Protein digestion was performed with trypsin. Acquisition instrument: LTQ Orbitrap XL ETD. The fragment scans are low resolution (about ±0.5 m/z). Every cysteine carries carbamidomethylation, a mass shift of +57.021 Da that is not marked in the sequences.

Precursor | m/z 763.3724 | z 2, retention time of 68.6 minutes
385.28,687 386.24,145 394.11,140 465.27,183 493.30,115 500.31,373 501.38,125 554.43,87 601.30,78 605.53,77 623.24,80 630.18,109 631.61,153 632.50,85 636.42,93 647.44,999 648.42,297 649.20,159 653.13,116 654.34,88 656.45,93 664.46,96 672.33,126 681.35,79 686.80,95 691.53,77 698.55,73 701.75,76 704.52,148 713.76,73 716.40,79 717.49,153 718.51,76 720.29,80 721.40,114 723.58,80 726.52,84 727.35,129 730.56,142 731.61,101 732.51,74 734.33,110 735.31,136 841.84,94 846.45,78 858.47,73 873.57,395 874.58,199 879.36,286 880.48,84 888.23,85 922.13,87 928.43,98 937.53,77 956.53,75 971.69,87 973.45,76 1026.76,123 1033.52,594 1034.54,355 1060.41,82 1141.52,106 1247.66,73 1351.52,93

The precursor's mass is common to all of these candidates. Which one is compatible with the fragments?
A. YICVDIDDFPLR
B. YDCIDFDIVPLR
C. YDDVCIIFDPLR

Candidate C. b and y ions with a match: 6 for A, 5 for B and 14 for C.

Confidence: near certain, 99%
Assigned peaks: 385.28: y3; 386.24: y3 M+1; 394.11: b3; 465.27: a4; 493.30: b4; 500.31: y4; 501.38: y4 M+1; 647.44: y5; 648.42: y5 M+1; 653.13: b5; 873.57: y7; 874.58: y7 M+1; 879.36: b7; 880.48: b7 M+1; 1033.52: y8; 1034.54: y8 M+1; 1141.52: b9; 1247.66: y10; 1351.52: b11